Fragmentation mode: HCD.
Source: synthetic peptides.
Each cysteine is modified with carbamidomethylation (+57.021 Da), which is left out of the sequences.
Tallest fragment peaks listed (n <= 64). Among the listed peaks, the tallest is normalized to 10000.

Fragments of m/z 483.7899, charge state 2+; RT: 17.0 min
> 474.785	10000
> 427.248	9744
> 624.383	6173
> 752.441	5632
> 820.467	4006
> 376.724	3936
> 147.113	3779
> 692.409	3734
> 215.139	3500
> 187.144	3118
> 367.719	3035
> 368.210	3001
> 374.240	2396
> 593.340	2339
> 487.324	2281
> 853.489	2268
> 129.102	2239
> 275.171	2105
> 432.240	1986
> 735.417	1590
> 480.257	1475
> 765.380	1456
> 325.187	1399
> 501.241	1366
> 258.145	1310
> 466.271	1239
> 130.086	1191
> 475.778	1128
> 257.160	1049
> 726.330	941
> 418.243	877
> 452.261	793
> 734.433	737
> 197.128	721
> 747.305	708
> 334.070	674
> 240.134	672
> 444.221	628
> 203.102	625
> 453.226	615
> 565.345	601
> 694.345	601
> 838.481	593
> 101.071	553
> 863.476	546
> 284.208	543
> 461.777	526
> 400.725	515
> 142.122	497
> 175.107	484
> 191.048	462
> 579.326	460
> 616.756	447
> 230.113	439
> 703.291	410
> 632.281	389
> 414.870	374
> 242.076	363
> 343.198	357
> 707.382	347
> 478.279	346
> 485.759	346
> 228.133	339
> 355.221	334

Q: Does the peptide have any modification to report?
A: The answer is no.

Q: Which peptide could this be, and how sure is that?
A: LTQHLVQK [near certain]

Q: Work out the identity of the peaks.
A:
Imm-Q: 101.071
y1-18: 129.102
y1-17: 130.086
y1: 147.113
a2: 187.144
b2-18: 197.128
b2: 215.139
int VQ: 228.133
int TQ: 230.113
y2-18: 257.160
y2-17: 258.145
y2: 275.171
b3-18: 325.187
b3: 343.198
y6-17^2: 368.210
y3: 374.240
y6^2: 376.724
y7-18^2: 418.243
y7^2: 427.248
a4: 452.261
p-18^2: 474.785
int QHLV: 478.279
b4: 480.257
y4: 487.324
a5: 565.345
b5: 593.340
y5: 624.383
b6: 692.409
y6-17: 735.417
y6: 752.441
b7: 820.467
y7: 853.489

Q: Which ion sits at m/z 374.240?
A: The ion at m/z 374.240 is y3, corresponding to the last 3 residues (VQK), charge 1+.

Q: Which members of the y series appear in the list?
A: y1, y2, y3, y4, y5, y6 and y7.

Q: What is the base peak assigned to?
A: The peak at m/z 474.785 belongs to p-18^2, i.e. the whole peptide after loss of water.